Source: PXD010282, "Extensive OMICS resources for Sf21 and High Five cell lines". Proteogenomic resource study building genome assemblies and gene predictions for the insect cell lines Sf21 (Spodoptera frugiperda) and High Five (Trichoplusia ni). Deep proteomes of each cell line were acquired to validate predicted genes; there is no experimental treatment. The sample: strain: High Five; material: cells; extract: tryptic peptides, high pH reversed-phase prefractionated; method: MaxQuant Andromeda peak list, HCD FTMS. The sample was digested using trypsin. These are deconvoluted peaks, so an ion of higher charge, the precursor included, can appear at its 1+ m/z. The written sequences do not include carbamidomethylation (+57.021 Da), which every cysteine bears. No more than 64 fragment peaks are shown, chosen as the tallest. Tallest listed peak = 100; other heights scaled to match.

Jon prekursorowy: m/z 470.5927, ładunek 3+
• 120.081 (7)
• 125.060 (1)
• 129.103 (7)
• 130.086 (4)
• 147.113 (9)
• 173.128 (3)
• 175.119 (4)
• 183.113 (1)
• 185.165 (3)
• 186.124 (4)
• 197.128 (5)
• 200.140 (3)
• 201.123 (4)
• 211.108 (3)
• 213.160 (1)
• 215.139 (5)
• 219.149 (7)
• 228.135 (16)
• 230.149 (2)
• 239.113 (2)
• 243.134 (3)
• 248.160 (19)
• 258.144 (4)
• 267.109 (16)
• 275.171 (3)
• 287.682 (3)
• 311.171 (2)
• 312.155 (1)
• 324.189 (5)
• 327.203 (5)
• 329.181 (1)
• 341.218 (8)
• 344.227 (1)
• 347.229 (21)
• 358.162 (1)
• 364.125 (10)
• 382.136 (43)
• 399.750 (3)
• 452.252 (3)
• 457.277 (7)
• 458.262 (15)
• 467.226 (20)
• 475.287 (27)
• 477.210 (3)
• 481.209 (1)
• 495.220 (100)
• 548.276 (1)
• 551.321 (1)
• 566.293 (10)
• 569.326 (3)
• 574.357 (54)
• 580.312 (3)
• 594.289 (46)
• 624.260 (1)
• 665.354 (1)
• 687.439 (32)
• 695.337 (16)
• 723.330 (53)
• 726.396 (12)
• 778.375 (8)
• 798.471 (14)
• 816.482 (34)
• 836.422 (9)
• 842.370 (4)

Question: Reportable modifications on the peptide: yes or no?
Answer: The answer is no.

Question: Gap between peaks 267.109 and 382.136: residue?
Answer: Here the gap is 115.027, a match for aspartate (D) with its residue mass of 115.027.

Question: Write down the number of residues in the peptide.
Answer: 12 residues long.

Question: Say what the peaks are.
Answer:
147.113	y1 +K
248.160	y2 +T
347.229	y3 +V
475.287	y4 +Q
574.357	y5 +V
287.682	y5++
687.439	y6 +I
344.227	y6++
816.482	y7 +E
267.109	b2 +HE
382.136	b3 +D
495.220	b4 +L
594.289	b5 +V
723.330	b6 +E
836.422	b7 +I
129.103	y1-H2O
130.086	y1-NH3
230.149	y2-H2O
457.277	y4-H2O
458.262	y4-NH3
798.471	y7-H2O
364.125	b3-H2O
477.210	b4-H2O
239.113	a2
467.226	a4
566.293	a5
695.337	a6
173.128	VT-CO internal
183.113	VT-H2O internal
185.165	LV-CO internal
200.140	VQ-CO internal
201.123	VT internal
213.160	LV internal
215.139	EI-CO internal
228.135	VQ internal
243.134	EI internal
311.171	QVT-H2O internal
327.203	VQV internal
329.181	QVT internal
341.218	IVQ internal
358.162	EDL internal

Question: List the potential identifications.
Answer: HEDLVEIVQVTK - firm, 99%

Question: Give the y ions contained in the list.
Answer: y1, y2, y3, y4, y5, y6 and y7.